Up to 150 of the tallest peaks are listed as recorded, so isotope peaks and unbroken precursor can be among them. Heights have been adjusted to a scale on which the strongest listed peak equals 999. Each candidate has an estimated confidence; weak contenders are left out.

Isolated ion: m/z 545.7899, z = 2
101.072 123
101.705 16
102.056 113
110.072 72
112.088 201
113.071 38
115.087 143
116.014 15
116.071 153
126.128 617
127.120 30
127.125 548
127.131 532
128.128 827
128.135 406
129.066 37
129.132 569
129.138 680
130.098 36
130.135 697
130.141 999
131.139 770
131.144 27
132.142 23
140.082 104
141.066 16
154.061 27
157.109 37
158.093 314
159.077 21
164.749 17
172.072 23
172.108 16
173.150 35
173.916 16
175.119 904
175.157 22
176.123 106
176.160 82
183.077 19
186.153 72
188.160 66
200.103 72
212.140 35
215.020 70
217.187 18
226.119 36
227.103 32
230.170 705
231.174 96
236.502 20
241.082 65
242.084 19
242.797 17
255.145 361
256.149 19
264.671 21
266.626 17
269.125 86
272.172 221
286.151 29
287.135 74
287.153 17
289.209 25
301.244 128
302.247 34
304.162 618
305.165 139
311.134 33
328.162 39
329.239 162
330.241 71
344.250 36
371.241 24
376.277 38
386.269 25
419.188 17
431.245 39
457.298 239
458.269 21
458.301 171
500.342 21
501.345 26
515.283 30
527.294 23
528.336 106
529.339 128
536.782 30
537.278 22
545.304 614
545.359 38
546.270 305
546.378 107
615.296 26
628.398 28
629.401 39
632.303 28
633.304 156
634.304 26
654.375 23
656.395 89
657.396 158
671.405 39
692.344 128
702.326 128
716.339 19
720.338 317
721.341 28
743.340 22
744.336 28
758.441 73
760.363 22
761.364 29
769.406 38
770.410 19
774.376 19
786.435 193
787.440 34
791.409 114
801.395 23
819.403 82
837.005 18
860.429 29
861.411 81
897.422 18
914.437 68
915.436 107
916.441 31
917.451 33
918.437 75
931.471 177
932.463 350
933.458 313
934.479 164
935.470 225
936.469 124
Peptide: [TMT6plex]-SNDSSVPR, 0.99
Modifications: a TMT 6/10/11-plex tag on the N-terminus | Elemental formula: C41[13C]4H76N13[15N]O17 | Mass error: +3.2 ppm | Matched intensity: 59% | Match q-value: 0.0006 | Source protein: Sec1 family domain-containing protein 1 (Scfd1, Q8BRF7) | Location: 573-580 | Organism: Mus musculus
Ion assignments: immonium R-17 112.088 | tag reporter 126.128 | tag reporter 127.120 | tag reporter 127.125 | tag reporter 127.131 | tag reporter 128.128 | tag reporter 128.135 | tag reporter 129.132 | tag reporter 129.138 | tag reporter 130.135 | tag reporter 130.141 | tag reporter 131.139 | tag reporter 131.144 | tag reporter 13C 132.142 | y1-18 157.109 | y1-17 158.093 | y1 175.119 | y1 13C 176.123 | intact tag 230.170 | intact tag 13C 231.174 | y2-17 255.145 | y2-17 13C 256.149 | y2 272.172 | a1 289.209 | y3 371.241 | b2 431.245 | y4 458.269 | y5-18 527.294 | precursor-18(2+) 536.782 | precursor-18(2+) 13C 537.278 | b4-18 615.296 | b4 633.304 | b4 13C 634.304 | a5 692.344 | b5-18 702.326 | b5 720.338 | b5 13C 721.341 | y7 774.376 | a6 791.409 | b6-18 801.395 | b6 819.403
Apparently also in the isolation window: [TMT6plex]-VQAQEER/2 at m/z 544.80, with y2 304.162 | b2 457.298 | b3 528.336 | y5 632.303 | b4 656.395 | y6 760.363

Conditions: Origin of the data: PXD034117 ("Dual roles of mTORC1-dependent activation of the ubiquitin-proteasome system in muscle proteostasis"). The origin of the sample is Mus musculus. The sample: material: skeletal muscle. Proteins were digested with trypsin. What were the spectra measured on? Q Exactive HF.